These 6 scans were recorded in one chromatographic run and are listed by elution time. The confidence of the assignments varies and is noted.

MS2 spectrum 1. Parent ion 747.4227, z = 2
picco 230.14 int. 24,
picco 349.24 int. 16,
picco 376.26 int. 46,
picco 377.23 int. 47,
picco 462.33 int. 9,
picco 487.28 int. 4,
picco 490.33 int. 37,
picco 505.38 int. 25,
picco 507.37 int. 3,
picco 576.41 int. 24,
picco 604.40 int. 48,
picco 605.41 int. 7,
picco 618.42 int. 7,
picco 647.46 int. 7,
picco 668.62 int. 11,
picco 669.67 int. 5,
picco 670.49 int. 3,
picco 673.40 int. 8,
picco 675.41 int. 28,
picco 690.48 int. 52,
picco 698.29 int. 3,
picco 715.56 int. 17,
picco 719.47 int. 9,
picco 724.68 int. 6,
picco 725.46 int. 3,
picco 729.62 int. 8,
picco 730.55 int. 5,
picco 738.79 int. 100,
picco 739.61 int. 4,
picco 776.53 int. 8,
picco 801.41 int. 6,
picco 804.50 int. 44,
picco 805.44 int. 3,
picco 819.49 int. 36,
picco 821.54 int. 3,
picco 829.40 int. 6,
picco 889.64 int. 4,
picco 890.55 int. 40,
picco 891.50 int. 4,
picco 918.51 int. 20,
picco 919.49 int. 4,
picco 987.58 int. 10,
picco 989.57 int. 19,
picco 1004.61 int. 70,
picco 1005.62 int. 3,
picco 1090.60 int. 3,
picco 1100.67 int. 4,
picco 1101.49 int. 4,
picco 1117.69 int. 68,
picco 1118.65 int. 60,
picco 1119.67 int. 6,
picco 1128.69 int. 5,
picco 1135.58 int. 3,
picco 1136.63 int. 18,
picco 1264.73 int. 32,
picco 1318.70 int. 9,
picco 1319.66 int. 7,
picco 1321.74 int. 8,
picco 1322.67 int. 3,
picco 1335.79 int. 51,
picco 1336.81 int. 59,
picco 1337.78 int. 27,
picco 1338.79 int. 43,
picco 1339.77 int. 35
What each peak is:
a1	349.24
y1	376.26
b1	377.23
a2	462.33
y2-H2O	487.28
b2	490.33
y2	505.38
y3 or a3	576.41
b3	604.40
b3 iso1	605.41
a4	647.46
y4-NH3	673.40
b4	675.41
y4	690.48
precursor-H2O++	738.79
a5	776.53
y5-H2O	801.41
b5	804.50
b5 iso1	805.44
y5	819.49
y6	890.55
y6 iso1	891.50
b6	918.51
b6 iso1	919.49
y7-NH3	987.58
b7	989.57
y7	1004.61
y7 iso1	1005.62
a8	1090.60
b8-NH3	1101.49
y8	1117.69
ID: (tmt)-FLNAENAQ(deam)K(tmt)
Certainty: near certain
Modifications: a TMT 6/10/11-plex tag on the N-terminus, deamidation on Q8 and a TMT 6/10/11-plex tag on K9; Molecular formula: C61[13C]8H110N14[15N]2O20; Error: +1.1 ppm; Bond coverage: 8 of 8; Organism: Homo sapiens; Order taken from the database: none

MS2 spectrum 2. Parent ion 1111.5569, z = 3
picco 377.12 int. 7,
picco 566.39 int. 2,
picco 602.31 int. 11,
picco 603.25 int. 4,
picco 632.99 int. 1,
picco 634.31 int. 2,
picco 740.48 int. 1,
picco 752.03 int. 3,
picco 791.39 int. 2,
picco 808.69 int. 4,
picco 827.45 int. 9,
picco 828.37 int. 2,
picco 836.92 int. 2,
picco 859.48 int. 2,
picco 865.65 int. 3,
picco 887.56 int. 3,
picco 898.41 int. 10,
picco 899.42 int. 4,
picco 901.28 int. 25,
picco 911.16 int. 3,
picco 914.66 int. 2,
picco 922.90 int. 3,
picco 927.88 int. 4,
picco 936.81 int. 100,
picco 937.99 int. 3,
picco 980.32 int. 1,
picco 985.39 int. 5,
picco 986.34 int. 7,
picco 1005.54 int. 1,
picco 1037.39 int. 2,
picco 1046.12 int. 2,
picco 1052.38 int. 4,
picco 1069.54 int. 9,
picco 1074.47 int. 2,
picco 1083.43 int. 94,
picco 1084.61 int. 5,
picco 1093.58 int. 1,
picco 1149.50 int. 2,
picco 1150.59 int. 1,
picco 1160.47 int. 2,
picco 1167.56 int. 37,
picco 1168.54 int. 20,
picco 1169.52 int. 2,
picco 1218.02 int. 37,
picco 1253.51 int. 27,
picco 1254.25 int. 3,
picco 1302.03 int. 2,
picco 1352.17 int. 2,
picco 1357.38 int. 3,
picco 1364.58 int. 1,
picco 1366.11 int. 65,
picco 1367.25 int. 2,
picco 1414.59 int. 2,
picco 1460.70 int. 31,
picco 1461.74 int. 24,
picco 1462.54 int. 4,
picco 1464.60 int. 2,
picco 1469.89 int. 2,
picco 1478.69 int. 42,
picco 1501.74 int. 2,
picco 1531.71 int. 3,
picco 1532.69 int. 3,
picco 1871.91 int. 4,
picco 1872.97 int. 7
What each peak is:
y3	377.12
y5	602.31
y5 iso1	603.25
b5	740.48
b12++	752.03
b13++	808.69
y7	827.45
y7 iso1	828.37
b15++	865.65
y8	898.41
y8 iso1	899.42
b16++	901.28
b17++	936.81
y10-H2O	1052.38
b20++	1083.43
y11	1167.56
y11 iso1	1168.54
b23++	1218.02
b24++	1253.51
b26++	1366.11
y14	1460.70
y14 iso1	1461.74
b28++	1478.69
y15	1531.71
b17	1871.91
ID: (tmt)-TPAQLAGHMQTHLGGAAPPVPGDAPQPQPTC(cam) via the M+1 peak
Certainty: toss-up
Alternatives: (tmt)-TPAQLAGHMQ(deam)THLGGAAPPVPGDAPQPQPTC(cam) (toss-up)
A deamidated peptide is hard to tell from a heavier isotope of the unmodified one.
Organism: Homo sapiens

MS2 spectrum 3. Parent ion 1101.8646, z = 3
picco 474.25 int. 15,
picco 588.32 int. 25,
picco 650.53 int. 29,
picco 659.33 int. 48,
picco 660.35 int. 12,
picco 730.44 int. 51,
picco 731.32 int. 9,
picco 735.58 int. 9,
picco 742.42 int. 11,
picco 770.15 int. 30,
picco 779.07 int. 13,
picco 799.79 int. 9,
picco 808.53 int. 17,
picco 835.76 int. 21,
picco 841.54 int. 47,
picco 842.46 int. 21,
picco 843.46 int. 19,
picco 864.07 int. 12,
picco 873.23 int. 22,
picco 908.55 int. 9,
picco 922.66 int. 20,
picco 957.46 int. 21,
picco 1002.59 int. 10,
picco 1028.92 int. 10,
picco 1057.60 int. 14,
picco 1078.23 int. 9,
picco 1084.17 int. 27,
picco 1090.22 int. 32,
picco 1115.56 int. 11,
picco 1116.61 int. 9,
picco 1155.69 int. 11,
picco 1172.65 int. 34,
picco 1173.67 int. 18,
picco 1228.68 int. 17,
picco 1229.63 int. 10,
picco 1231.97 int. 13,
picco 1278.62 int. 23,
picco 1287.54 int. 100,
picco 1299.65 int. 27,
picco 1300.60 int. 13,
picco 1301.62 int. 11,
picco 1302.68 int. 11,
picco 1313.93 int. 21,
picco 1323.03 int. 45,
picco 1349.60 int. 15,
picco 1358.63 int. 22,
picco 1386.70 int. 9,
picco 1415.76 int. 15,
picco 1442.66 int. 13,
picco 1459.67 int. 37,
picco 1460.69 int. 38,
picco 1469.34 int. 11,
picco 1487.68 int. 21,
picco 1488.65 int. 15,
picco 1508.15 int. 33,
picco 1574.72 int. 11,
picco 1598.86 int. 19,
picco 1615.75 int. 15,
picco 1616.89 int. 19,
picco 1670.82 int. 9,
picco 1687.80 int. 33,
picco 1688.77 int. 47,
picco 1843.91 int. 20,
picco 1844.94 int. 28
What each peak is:
y4	474.25
y5	588.32
b10++	650.53
y6	659.33
y6 iso1	660.35
y7 or y15++	730.44
b4	742.42
y17++	808.53
b5	841.54
b5 iso1	842.46
y8	843.46
b15-H2O++	864.07
b15++	873.23
y19++	908.55
b16++	922.66
y9	957.46
y21++	1002.59
y11	1115.56
y11 iso1	1116.61
y12	1172.65
b9	1228.68
b9 iso1	1229.63
y26++	1231.97
b24++	1287.54
b10	1299.65
b10 iso1	1300.60
y13	1301.62
y13 iso1	1302.68
b25++	1323.03
a11 or b26++	1358.63
b11	1386.70
y15-NH3	1442.66
y15	1459.67
y15 iso1	1460.69
b12	1487.68
b12 iso1	1488.65
b29++	1508.15
b13	1574.72
y17	1615.75
y17 iso1	1616.89
b14-NH3	1670.82
b14	1687.80
b16	1843.91
b16 iso1	1844.94
ID: (tmt)-SFDYVN(deam)GSQASTSIGVGTEGGTNLAANNANR via the M+1 peak
Certainty: likely
Alternatives: (tmt)-SFDYVNGSQ(deam)ASTSIGVGTEGGTNLAANNANR via the M+1 peak (long shot)
Organism: Homo sapiens

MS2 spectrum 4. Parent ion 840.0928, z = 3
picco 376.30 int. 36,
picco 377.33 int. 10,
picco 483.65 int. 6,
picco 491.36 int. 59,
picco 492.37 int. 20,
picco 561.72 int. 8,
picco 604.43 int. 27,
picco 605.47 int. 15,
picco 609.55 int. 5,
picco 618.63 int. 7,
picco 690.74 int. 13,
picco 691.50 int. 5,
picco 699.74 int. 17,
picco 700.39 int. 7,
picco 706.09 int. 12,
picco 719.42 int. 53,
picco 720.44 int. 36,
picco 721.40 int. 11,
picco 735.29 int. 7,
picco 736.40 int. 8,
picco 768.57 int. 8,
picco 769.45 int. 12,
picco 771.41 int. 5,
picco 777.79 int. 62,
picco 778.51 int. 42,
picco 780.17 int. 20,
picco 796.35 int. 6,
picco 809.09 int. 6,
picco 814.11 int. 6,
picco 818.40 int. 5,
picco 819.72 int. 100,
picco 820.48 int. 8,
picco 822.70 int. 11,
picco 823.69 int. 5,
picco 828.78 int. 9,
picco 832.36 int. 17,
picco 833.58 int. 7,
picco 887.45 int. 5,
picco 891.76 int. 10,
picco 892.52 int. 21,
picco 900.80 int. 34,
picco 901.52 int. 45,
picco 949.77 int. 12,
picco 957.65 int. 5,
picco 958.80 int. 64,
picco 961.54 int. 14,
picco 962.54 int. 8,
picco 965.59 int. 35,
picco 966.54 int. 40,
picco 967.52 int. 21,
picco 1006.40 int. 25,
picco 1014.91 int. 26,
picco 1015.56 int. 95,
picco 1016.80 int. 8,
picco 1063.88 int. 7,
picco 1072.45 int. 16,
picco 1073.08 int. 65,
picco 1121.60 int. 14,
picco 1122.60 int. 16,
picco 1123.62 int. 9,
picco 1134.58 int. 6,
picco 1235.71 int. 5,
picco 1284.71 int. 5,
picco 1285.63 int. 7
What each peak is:
y1	376.30
y1 iso1	377.33
y2	491.36
y2 iso1	492.37
y3	604.43
b10++	699.74
y4	719.42
b4	735.29
y11-H2O++	768.57
y11++	777.79
y13++	892.52
b13++	900.80
y6	961.54
y6 iso1	962.54
b6	965.59
b15++	1014.91
b16++	1072.45
y7	1121.60
y8	1284.71
ID: FK(tmt)DDVMPATYC(cam)EIDLDK(tmt)
Certainty: near certain
Modifications: a TMT 6/10/11-plex tag on K2, carbamidomethylation on C11 and a TMT 6/10/11-plex tag on K17; Molecular formula: C106[13C]8H178N22[15N]2O35S2; Error: +1.1 ppm; Bond coverage: 9 of 16; Organism: Homo sapiens; Order taken from the database: F1-D4, V5-M6, P7-T9, E12-I13

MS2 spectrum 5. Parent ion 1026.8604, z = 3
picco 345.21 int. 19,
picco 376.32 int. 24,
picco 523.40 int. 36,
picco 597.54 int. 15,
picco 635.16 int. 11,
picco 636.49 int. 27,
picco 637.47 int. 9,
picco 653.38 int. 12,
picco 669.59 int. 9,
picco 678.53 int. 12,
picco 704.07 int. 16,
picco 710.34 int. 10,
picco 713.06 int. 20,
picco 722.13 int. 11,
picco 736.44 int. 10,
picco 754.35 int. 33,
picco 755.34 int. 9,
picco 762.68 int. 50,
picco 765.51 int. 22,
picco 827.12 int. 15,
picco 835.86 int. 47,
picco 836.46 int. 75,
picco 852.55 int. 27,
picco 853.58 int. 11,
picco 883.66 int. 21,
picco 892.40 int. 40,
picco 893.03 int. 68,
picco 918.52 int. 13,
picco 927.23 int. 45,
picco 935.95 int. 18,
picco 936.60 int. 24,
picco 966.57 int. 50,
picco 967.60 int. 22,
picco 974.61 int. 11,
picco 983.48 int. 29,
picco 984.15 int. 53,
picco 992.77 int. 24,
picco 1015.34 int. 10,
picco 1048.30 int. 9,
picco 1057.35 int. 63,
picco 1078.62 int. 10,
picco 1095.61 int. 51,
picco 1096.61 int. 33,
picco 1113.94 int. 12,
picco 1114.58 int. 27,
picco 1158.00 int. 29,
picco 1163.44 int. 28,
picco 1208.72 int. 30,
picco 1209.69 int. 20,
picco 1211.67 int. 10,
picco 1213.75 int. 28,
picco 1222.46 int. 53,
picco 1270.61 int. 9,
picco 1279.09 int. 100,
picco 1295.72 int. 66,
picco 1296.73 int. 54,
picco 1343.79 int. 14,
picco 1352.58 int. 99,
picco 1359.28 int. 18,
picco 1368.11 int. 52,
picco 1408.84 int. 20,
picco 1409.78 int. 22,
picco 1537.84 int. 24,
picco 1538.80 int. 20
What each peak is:
b1	345.21
y1	376.32
y2	523.40
y3	636.49
y3 iso1	637.47
b4	653.38
b12++	678.53
b13-H2O++	713.06
b13++	722.13
b5-H2O	736.44
b5	754.35
b5 iso1	755.34
y4	765.51
b15-H2O++	827.12
b15++	835.86
y5	852.55
y5 iso1	853.58
b16-H2O++	883.66
b16++	892.40
b17++	935.95
y6	966.57
y6 iso1	967.60
b18-H2O++	983.48
y16++	984.15
b18++	992.77
b19++	1057.35
y7-NH3	1078.62
y7	1095.61
y7 iso1	1096.61
b21++	1158.00
y20++	1163.44
y8	1208.72
y8 iso1	1209.69
b10	1211.67
y21++	1213.75
b22++	1222.46
b23++	1279.09
y9	1295.72
y9 iso1	1296.73
b24++	1352.58
y24++	1368.11
y10	1408.84
y11	1537.84
y11 iso1	1538.80
ID: (tmt)-N(deam)GNHTPSSSVGSSVEISLENSELFK(tmt)
Certainty: very likely
Alternatives: (tmt)-NGN(deam)HTPSSSVGSSVEISLENSELFK(tmt) (long shot)
Same sequence; the site is what is uncertain.
Modifications: a TMT 6/10/11-plex tag on the N-terminus, deamidation on N1 and a TMT 6/10/11-plex tag on K25; Molecular formula: C126[13C]8H214N32[15N]2O48; Error: +1.1 ppm; Bond coverage: 18 of 24; Organism: Homo sapiens; Order taken from the database: G2-H4, P6-S9, G11-S12

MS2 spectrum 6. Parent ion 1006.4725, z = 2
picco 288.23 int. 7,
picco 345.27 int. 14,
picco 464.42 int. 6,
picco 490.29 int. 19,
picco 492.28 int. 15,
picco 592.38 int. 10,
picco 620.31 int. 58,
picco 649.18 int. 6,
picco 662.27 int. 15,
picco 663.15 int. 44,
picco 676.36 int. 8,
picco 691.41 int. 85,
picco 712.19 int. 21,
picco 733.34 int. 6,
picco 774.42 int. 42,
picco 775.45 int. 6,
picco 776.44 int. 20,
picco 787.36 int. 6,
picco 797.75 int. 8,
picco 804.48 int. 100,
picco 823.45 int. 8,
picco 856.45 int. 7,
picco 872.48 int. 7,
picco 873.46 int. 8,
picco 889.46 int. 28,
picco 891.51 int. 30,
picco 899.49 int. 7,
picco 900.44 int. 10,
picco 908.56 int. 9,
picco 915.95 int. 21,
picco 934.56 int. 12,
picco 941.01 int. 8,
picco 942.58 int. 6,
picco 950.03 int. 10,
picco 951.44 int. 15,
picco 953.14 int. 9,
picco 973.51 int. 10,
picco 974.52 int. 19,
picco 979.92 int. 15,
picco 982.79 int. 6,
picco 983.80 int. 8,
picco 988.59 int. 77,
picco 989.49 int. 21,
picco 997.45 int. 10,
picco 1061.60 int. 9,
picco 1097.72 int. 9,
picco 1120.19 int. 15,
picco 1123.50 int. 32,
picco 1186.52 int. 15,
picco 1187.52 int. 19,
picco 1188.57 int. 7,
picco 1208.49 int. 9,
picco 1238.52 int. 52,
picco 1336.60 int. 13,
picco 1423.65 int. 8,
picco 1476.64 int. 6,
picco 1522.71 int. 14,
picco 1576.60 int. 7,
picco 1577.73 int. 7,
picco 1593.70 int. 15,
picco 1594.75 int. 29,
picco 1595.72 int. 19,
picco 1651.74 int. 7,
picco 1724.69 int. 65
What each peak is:
y2	288.23
b2	490.29
b3	676.36
b4	733.34
y7	774.42
y7 iso1	775.45
a5	776.44
b5-NH3	787.36
b5	804.48
y8-NH3	872.48
y8	889.46
b6	951.44
precursor-H2O++	997.45
y10	1061.60
b8	1123.50
y11	1208.49
b9	1238.52
y13	1336.60
y14	1522.71
y15	1651.74
b14	1724.69
ID: (tmt)-MEWGAFGDDGSLNDIR
Certainty: near certain
Modifications: a TMT 6/10/11-plex tag on the N-terminus; Molecular formula: C84[13C]4H131N22[15N]O29S; Error: -0.2 ppm; Bond coverage: 9 of 15; Organism: Homo sapiens; Cleavage: one end was not made by the enzyme; Order taken from the database: G7-D8, G10-D14, I15-R16

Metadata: The sample was sourced from Homo sapiens. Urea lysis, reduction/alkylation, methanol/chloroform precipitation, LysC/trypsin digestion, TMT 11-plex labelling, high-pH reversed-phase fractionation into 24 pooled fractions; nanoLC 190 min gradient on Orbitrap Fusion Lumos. Sample conditions: run type: fraction series; strain: Jurkat; material: cells; health: T-cell acute lymphoblastic leukemia cell line; time: 4 hours; tmt channels: vehicle (DMSO) x3, ALV1 1 µM, ALV2 1 µM; fraction: 9. enzyme=trypsin. Instrument: Orbitrap Fusion Lumos; fragmentation: CID. Fragment masses are of low resolution, good to about 0.5 m/z.